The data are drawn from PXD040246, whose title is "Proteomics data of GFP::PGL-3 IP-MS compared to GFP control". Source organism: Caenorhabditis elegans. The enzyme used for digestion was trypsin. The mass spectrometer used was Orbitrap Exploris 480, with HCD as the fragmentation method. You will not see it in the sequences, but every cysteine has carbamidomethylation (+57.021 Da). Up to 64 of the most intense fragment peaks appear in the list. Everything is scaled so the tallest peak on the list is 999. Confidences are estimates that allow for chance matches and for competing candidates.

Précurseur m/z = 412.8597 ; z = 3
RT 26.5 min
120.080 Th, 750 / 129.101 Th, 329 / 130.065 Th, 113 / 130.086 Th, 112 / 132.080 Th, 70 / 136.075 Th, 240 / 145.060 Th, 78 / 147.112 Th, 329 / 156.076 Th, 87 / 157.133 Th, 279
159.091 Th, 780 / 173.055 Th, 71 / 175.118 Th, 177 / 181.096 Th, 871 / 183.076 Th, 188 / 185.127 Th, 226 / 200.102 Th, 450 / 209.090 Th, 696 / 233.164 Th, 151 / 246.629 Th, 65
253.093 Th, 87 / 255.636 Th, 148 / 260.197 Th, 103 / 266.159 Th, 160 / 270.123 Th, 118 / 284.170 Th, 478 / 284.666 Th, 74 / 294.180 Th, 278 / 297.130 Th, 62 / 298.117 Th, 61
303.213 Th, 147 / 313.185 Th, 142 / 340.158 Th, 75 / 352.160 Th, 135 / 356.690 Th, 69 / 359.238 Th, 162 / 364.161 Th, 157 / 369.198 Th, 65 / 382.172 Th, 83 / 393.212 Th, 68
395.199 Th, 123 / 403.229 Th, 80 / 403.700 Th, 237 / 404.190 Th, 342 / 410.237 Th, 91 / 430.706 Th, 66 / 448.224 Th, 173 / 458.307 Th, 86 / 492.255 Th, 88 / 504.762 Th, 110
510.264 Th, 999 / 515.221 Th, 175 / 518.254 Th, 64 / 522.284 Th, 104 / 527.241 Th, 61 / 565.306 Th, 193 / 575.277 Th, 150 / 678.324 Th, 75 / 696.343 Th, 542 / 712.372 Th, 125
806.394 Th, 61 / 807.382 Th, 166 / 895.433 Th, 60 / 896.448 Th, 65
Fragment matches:
ion	m/z
imm. F	120.080
imm. Y	136.075
y1	175.118
b2	253.093
b3	352.160
y3	403.229
b4	515.221
y4	518.254
y5	575.277
Likeliest peptide: HDVYFGDVER
Conf.: 90%
Could also be: none
PTMs: none | Calculated mass: 1235.5571 Da | Intensity explained: 14% | Backbone bonds with an ion: 7 of 9 | Neutral mass: 1235.557 Da